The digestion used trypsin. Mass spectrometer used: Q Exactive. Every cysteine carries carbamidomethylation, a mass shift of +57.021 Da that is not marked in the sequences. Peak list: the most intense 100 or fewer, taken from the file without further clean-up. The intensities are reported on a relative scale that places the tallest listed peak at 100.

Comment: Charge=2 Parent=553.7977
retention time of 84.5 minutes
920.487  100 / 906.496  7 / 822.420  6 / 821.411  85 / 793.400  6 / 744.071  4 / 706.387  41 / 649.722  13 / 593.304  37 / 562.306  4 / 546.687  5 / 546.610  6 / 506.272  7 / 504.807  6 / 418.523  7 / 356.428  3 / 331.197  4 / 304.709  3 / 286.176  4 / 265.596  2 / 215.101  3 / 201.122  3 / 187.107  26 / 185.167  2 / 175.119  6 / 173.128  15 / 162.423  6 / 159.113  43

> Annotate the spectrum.
y1 at 175.119, y4 at 506.272, y5 at 593.304, y6 at 706.387, y7 at 821.411, y8 at 920.487, b2 at 187.107, b3 at 286.176, a2 at 159.113, LS-CO internal at 173.128, LS internal at 201.122, VD internal at 215.101, y7 isotope at 822.420

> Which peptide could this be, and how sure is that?
1. SVVDLSTMVR - secure

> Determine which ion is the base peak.
The ion y8 gives the peak at m/z 920.487; it corresponds to the last 8 residues (VDLSTMVR), charge 1+.

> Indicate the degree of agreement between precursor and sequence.
The theoretical value, m/z 553.7973, yields a relative error of +0.6 ppm.